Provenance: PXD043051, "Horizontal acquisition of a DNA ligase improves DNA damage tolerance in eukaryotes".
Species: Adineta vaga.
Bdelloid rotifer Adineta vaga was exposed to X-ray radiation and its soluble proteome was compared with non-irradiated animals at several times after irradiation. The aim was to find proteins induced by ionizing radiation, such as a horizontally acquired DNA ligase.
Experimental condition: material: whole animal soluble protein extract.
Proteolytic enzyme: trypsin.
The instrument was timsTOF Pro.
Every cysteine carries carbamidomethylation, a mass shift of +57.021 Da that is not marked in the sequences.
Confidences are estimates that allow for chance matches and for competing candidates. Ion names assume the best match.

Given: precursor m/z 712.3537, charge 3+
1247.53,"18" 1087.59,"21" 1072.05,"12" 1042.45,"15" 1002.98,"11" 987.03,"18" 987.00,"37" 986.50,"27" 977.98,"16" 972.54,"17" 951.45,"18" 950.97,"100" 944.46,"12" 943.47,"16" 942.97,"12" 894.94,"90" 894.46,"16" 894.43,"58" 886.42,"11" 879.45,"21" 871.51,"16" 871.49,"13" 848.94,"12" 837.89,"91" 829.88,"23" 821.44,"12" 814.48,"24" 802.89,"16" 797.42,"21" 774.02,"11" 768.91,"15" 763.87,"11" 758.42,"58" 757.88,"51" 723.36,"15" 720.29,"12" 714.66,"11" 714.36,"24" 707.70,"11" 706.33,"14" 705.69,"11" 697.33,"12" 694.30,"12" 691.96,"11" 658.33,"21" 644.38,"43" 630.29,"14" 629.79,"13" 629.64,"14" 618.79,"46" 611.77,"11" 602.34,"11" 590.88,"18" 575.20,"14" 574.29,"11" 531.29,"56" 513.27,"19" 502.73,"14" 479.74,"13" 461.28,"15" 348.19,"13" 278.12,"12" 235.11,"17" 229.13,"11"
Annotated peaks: 531.29 y5; 644.38 y6 +L; 758.42 y7 +N; 871.49 y8 +L; 658.33 y11(2+) +HCF; 757.88 y13(2+) +AQ; 837.89 y14(2+) +C; 894.43 y15(2+) +L; 950.97 y16(2+) +L; 986.50 y17(2+) +A; 235.11 b2 +YA; 348.19 b3 +L; 461.28 b4 +L; 802.89 b13(2+); 977.98 y17-NH3(2+); 1247.53 b10-NH3; 894.94 y15(2+) 13C; 987.00 y17(2+) 13C
Match: YALLCAQHCFLNLGDLAR (confidence 99%)
Molecular formula: C94H147N27O26S2
Calculated mass: 2134.0452 Da
Precursor error: -2.8 ppm
Matched intensity: 51%
Cleavages seen: 10 of 17